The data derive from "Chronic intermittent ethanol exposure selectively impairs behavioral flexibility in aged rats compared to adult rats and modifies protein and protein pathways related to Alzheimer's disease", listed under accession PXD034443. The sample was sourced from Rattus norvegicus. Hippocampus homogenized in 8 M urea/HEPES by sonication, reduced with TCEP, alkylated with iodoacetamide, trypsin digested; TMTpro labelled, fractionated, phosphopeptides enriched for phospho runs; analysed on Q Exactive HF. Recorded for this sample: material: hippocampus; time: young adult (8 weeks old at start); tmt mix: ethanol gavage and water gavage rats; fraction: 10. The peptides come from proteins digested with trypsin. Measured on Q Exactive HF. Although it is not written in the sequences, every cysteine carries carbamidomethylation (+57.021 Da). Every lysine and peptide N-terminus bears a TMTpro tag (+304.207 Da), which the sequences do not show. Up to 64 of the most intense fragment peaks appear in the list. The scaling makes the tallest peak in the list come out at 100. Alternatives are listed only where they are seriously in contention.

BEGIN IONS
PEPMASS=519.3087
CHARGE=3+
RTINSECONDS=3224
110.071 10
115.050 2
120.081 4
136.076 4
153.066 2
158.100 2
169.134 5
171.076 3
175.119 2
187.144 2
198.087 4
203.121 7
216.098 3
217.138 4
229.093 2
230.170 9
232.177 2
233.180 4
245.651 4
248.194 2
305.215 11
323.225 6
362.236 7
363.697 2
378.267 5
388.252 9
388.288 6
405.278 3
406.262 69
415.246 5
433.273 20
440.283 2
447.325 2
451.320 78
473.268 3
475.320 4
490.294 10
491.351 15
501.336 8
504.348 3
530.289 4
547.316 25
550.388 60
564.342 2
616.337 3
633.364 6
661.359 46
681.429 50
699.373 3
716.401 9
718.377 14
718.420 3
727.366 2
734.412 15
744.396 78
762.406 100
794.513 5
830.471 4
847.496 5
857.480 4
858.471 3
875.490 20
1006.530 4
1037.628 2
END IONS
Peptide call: QGGNTLMVK (prob. 0.99)
Modified residues: only the fixed ones | Chemical formula: C55[13C]14H120N14[15N]4O19S | Monoisotopic mass: 1554.9049 Da | Error: -0.4 ppm | Explained intensity: 69% | Organism: Rattus norvegicus | Order taken from the database: none
Peak labels: 115.05 [internal GG], 198.09 [internal NT-H2O], 216.10 [internal NT], 229.09 [internal GGN], 305.22 [intact tag], 405.28 [a1+], 433.27 [b1+], 451.32 [y1+], 473.27 [b2-NH3+], 490.29 [b2+], 530.29 [b3-NH3+], 547.32 [b3+], 550.39 [y2+], 633.36 [a4+], 661.36 [b4+], 681.43 [y3+], 734.41 [a5+], 744.40 [b5-H2O+], 762.41 [b5+], 794.51 [y4+], 847.50 [a6+], 857.48 [b6-H2O+], 858.47 [b6-NH3+], 875.49 [b6+], 1006.53 [b7+]